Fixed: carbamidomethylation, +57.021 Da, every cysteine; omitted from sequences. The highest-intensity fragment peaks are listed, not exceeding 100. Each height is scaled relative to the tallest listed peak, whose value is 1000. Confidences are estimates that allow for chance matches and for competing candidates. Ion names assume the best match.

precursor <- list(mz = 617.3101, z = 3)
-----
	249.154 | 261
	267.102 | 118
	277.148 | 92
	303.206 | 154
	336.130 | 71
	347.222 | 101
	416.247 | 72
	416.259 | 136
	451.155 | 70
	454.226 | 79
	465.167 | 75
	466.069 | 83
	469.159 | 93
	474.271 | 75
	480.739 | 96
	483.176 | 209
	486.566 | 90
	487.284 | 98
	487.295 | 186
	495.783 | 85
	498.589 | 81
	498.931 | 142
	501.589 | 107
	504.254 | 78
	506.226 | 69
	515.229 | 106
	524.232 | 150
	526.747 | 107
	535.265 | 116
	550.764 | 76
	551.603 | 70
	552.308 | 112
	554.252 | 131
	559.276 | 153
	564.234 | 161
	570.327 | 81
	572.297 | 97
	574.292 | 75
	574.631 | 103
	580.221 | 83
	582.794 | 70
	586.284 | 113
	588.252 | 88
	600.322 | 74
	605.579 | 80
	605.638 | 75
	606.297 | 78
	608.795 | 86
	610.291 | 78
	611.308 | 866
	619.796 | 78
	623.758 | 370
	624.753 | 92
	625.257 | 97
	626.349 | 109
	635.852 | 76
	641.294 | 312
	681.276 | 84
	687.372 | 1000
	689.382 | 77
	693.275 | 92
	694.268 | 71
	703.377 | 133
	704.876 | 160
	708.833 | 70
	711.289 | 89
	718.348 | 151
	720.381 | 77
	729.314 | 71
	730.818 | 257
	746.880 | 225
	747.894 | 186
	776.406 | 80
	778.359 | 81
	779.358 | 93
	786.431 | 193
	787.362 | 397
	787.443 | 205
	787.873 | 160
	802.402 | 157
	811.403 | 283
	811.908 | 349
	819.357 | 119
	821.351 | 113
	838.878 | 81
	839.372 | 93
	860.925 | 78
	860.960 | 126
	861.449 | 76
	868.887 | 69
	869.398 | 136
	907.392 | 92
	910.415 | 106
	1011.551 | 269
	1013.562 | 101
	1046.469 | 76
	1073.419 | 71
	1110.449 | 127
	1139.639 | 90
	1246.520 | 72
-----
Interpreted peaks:
- 416.26: y3 +LQR
- 487.30: y4 +A
- 687.37: y6 +AE
- 786.43: y7 +V
- 1011.55: y9 +PQ
- 1139.64: y10 +K
- 570.33: y10++
- 703.38: y12++ +HE
- 746.88: y13++ +S
- 811.40: y14++ +E
- 711.29: b6
- 839.37: b7 +K
- 802.40: y14-H2O++
- 564.23: b5-H2O
- 693.28: b6-H2O
- 1046.47: b9-H2O
- 524.23: b9-NH3++
- 608.80: b11-H2O++
- 708.83: b13-H2O++
- 611.31: precursor-H2O+++
- 811.91: y14++ 13C
Peptide: EVESHEKPQVAEALQR
P(correct): 0.99
Alternatives: -
PTMs: none; Molecular formula: C78H128N24O28; Precursor mass error: -13.2 ppm; Intensity explained: 35%; Bonds covered: 9 of 15; Neutral mass: 1848.908 Da; Termini: one end was not made by the enzyme

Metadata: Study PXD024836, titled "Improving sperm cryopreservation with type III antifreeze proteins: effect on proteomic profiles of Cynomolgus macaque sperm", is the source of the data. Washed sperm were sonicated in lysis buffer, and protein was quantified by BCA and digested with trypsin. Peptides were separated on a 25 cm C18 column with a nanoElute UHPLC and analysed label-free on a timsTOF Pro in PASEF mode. Experimental condition: organism: Macaca fascicularis; material: sperm. For digestion, trypsin was used. MS used: timsTOF Pro.